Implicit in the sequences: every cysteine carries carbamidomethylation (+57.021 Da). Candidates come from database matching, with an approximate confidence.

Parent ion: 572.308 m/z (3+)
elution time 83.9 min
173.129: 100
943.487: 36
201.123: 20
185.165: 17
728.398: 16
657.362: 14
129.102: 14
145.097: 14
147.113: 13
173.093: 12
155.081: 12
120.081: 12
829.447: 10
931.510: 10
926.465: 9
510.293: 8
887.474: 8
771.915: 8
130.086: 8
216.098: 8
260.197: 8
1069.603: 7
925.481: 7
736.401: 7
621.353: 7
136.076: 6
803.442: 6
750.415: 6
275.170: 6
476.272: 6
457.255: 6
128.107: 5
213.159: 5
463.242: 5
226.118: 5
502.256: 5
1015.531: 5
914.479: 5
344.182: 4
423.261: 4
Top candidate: ATATELLQHSFIQGAK
Assignment confidence: 99%
Not ruled out: nothing close
Formula: C76H123N21O24 | Intensity explained: 35% | Bond coverage: 8 of 15 | Protein: non-specific serine/threonine protein kinase (NEMVEDRAFT_v1g241948, A7S0A9) | Organism: Nematostella vectensis | Observed mass: 1713.902 Da | Order not fixed by the main ion series: A1-T2, T4-E5, S10-Q13, G14-A15
Peak identities: 147.113 [y_1] | 275.170 [y_3] | 750.415 [y_7] | 887.474 [y_8] | 1015.531 [y_9] | 621.353 [y_11 2+] | 736.401 [y_13 2+] | 771.915 [y_14 2+] | 173.093 [b_2] | 129.102 [y_1-H2O] | 130.086 [y_1-NH3] | 201.123 [y_2-NH3] | 155.081 [b_2-H2O] | 226.118 [b_3-H2O] | 145.097 [a_2] | 344.182 [TEL internal] | 120.081 [imm. F]

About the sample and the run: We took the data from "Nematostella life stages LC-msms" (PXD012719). Organism of origin: Nematostella vectensis. Proteolytic enzyme: trypsin. For these measurements the instrument was Q Exactive and fragmentation was done by HCD.